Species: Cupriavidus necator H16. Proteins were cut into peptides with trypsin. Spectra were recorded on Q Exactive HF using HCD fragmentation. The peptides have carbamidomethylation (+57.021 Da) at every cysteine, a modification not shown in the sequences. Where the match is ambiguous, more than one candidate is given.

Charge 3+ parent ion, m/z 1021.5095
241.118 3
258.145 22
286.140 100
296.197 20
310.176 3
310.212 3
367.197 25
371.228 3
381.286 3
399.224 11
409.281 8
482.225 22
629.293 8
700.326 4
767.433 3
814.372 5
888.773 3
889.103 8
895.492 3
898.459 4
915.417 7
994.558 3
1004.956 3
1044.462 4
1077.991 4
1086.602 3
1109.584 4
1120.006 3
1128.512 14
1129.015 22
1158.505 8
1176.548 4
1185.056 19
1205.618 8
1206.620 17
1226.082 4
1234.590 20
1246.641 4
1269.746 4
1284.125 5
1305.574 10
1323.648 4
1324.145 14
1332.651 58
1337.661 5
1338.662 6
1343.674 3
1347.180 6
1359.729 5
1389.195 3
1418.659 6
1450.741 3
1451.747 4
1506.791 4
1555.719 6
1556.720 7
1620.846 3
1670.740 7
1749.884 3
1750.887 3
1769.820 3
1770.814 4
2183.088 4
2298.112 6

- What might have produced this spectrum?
  N[+0.9840]GLLPVVLTEQQVDHLFNETNAFN[+0.9840]GYK, probability 95%

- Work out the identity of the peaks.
  310.176: y2 +YK, 367.197: y3 +G, 482.225: y4 +N[+0.9840], 629.293: y5 +F, 700.326: y6 +A, 814.372: y7 +N, 915.417: y8 +T, 1044.462: y9 +E, 1158.505: y10 +N, 1305.574: y11 +F, 1418.659: y12 +L, 1555.719: y13 +H, 1670.740: y14 +D, 1769.820: y15 +V, 1077.991: y18²⁺ +EQQ, 1128.512: y19²⁺ +T, 1185.056: y20²⁺ +L, 1234.590: y21²⁺ +V, 1284.125: y22²⁺ +V, 1332.651: y23²⁺ +P, 1389.195: y24²⁺ +L, 286.140: b3 +N[+0.9840]GL, 399.224: b4 +L, 1004.956: y17-NH3²⁺, 1120.006: y19-NH3²⁺, 1176.548: y20-NH3²⁺, 1226.082: y21-NH3²⁺, 1323.648: y23-H2O²⁺, 1324.145: y23-NH3²⁺, 258.145: a3, 371.228: a4, 296.197: int PVV, 310.212: int LPV, 409.281: int LPVV, 1129.015: y19²⁺ iso1, 1556.720: y13 iso1, 1770.814: y15 iso1

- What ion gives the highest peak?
  Peak at m/z 286.140, assigned b3: the first 3 residues (NGL), charge 1+.

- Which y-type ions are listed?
  y2, y3, y4, y5, y6, y7, y8, y9, y10, y11, y12, y13, y14, y15, y18, y19, y20, y21, y22, y23 and y24.